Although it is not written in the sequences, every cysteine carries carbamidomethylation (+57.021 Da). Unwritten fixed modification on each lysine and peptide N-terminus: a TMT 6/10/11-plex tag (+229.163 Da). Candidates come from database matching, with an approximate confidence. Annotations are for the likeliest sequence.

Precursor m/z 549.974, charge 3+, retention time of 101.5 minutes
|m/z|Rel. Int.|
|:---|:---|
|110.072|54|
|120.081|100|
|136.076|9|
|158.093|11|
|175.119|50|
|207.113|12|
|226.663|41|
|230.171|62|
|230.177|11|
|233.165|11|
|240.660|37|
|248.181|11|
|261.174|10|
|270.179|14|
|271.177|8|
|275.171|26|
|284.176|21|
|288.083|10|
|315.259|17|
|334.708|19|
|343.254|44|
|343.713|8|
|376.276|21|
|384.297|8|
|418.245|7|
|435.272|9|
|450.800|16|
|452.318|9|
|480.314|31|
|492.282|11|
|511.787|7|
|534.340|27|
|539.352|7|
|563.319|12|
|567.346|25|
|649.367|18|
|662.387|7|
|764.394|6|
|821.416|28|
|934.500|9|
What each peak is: 110.072: immonium H, 120.081: immonium F, 158.093: y1-NH3, 175.119: y1, 230.171: cleaved tag, 240.660: b2²⁺, 271.177: y2-NH3, 275.171: b3-H2O²⁺, 284.176: b3²⁺, 288.083: int. GDD, 315.259: a1, 343.254: b1, 418.245: y3-NH3, 435.272: y3, 452.318: a2, 480.314: b2, 534.340: y4, 539.352: a3, 567.346: b3, 649.367: y5, 764.394: y6, 821.416: y7, 934.500: y8
Rank 1: LHSFLGDDVFLR
Posterior probability: 99%
Elemental formula: C74[13C]4H119N18[15N]O20
Intensity explained: 73%
Protein match: Glycogen phosphorylase, liver form (PYGL, P06737)
Residues: 522-533
Precursor neutral mass: 1646.900 Da
Order not fixed by the main ion series: F10-L11

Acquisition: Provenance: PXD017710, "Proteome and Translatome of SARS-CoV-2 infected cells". Sample species: Homo sapiens. Conditions of this sample: run type: fraction series; material: cells; fraction: 8. The peptides result from digestion with trypsin. Recorded with HCD fragmentation (instrument: Q Exactive HF).